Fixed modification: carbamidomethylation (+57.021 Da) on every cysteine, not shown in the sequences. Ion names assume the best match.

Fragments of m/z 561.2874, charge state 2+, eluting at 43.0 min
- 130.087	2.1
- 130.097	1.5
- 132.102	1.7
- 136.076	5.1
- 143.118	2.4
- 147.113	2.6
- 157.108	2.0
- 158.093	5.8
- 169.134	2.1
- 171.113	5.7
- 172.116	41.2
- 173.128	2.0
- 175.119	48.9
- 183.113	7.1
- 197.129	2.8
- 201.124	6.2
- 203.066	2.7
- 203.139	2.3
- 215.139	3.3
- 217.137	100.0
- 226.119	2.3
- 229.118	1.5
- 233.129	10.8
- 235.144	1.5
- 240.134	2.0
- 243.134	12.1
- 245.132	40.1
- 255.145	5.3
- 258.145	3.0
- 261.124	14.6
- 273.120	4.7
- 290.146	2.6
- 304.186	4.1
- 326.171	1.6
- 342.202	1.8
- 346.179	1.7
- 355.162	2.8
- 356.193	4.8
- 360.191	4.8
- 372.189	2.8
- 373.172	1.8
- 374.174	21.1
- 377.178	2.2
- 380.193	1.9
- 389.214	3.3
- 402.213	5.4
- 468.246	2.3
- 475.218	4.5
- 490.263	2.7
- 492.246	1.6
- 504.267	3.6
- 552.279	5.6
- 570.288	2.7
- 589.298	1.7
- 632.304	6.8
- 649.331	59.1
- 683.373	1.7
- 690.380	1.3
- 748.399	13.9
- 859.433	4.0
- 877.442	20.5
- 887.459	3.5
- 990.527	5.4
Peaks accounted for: immonium Y (136.076), y1-H2O (157.108), y1-NH3 (158.093), internal-VP-CO (169.134), y1 (175.119), internal-VP (197.129), internal-EV-CO (201.124), internal-LE-CO (215.139), a2 (217.137), internal-EV (229.118), internal-PY-CO (233.129), internal-LE (243.134), b2 (245.132), internal-PY (261.124), y2-NH3 (273.120), y2 (290.146), internal-EVP (326.171), internal-LEV (342.202), a3 (346.179), internal-VPY (360.191), y3-NH3 (372.189), b3 (374.174), y3 (389.214), internal-PYVD (475.218), y4 (552.279), y5-NH3 (632.304), y5 (649.331), y6 (748.399), y7-H2O (859.433), y7 (877.442), y8 (990.527)
Proposed sequence: MLEVPYVDR
Probability correct: 0.99
Other candidates: none in contention
Modified residues: none
Formula: C50H80N12O15S
Mass error: +1.4 ppm
Bonds covered: 8 of 8
From protein: Coagulation factor X (F10, F6TDH5)
Residues: 380-388
Neutral mass: 1120.560 Da

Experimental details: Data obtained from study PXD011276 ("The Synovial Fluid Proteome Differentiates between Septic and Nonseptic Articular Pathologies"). The sample analysed here came from Equus caballus. Experimental condition: material: synovial fluid; health: osteochondrosis; extract: ProteoMiner low-abundance protein enrichment, on-bead tryptic digest. Proteins were proteolysed with trypsin. Instrument used: Q Exactive.